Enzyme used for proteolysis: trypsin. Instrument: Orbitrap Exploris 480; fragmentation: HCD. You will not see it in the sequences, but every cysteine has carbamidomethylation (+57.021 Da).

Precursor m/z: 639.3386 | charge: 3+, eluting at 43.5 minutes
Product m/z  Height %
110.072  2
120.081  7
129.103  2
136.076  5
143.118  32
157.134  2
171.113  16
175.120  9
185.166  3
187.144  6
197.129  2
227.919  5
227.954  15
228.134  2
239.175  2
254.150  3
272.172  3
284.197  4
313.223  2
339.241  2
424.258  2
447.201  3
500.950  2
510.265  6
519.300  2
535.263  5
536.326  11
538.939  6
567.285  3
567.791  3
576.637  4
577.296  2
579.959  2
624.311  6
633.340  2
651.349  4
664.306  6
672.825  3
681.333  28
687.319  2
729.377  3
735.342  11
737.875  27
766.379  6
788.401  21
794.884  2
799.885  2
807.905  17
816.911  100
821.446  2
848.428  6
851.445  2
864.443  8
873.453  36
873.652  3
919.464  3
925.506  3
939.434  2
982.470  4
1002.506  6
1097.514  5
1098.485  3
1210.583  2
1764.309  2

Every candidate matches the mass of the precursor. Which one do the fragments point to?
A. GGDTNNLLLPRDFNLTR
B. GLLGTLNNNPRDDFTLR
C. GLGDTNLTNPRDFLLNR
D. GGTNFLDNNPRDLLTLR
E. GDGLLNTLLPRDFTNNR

GLLGTLNNNPRDDFTLR (B).

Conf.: very strong
Fragment matches:
immonium F: 120.08
a2: 143.12
b2: 171.11
y1: 175.12
LN internal: 228.13
b3: 284.20
b5-H2O: 424.26
y8 2+: 510.27
y4-NH3: 519.30
y4: 536.33
y9 2+: 567.29
y9 2+ 13C: 567.79
y10 2+: 624.31
b12 2+: 633.34
y5: 651.35
y11-NH3 2+: 672.83
y11 2+: 681.33
y12 2+: 737.88
y6: 766.38
y13 2+: 788.40
y14-H2O 2+: 807.91
y14 2+: 816.91
y15-H2O 2+: 864.44
y15 2+: 873.45
y8-NH3: 1002.51